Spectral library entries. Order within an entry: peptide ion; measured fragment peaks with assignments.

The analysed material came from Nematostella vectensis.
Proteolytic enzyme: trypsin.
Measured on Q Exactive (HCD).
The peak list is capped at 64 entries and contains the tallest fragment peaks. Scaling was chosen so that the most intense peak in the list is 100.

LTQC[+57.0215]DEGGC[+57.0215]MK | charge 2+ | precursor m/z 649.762
97.934	4	?
101.071	49	immonium Q
106.259	4	?
119.082	14	?
125.107	4	?
126.055	16	?
129.066	13	?
129.102	16	y1-H2O
130.086	10	y1-NH3
133.044	4	immonium C(cam)
138.055	16	?
142.122	19	?
144.065	13	?
146.092	5	?
147.113	25	y1
152.107	13	?
169.133	10	?
186.076	18	?
187.144	58	a2
195.076	5	?
197.129	24	b2-H2O
201.123	3	?
204.087	15	?
212.102	4	int TQ-H2O
215.139	30	b2
230.114	32	int TQ
240.097	5	?
244.075	4	?
245.077	10	int DE
272.069	12	?
278.152	12	y2
289.097	4	int QC[+57.0215]
296.087	3	?
325.185	15	b3-H2O
343.194	3	b3
360.225	3	?
387.095	10	?
438.184	8	y3
478.664	3	y8^2
495.206	16	y4
516.142	3	?
533.692	71	y9-H2O^2
542.694	12	y9^2
552.227	59	y5
566.695	5	?
575.706	3	?
584.214	3	y10-H2O^2
584.708	3	y10-NH3^2
589.699	3	?
593.218	12	y10^2
640.756	5	precursor-H2O^2
656.349	17	?
663.258	11	y6-H2O
681.267	30	y6
778.279	4	y7-H2O
796.294	59	y7
939.298	4	y8-NH3
956.325	100	y8
1066.381	5	y9-H2O
1067.372	38	?
1068.360	14	?
1084.381	30	y9
1185.431	11	y10
1195.419	4	?
Conf.: very high